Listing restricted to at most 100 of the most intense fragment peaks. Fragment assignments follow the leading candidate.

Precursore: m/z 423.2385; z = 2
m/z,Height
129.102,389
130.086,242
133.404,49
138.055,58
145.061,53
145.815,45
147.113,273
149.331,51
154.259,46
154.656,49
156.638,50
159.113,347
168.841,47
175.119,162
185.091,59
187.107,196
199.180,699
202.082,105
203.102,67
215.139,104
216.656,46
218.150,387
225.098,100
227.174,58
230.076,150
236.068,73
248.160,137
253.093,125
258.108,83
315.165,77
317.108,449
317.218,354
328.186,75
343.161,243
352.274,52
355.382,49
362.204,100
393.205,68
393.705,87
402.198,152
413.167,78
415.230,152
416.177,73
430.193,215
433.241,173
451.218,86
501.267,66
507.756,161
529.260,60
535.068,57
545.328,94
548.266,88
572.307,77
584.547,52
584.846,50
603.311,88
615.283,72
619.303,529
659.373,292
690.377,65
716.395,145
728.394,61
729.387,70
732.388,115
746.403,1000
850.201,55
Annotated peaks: 147.113 (y1 +K); 218.150 (y2 +A); 317.218 (y3 +V); 545.328 (y5 +DI); 659.373 (y6 +N); 746.403 (y7 +S); 187.107 (b2 +VS); 416.177 (b4 +ND); 529.260 (b5 +I); 129.102 (y1-H2O); 130.086 (y1-NH3); 728.394 (y7-H2O); 159.113 (a2); 501.267 (a5); 317.108 (internal-SND); 328.186 (internal-DIV); 343.161 (internal-NDI); 430.193 (internal-SNDI)
First choice: VSNDIVAK
Confidence: very high
Modifications: none; Chemical formula: C36H64N10O13; Mass error: -3.5 ppm; Bonds covered: 7 of 7; Organism: Marchantia polymorpha; Order not fixed by the main ion series: none

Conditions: The sample under study is from Marchantia polymorpha. Proteolytic enzyme: trypsin. The instrument was Orbitrap Exploris 480, and the fragmentation method was HCD.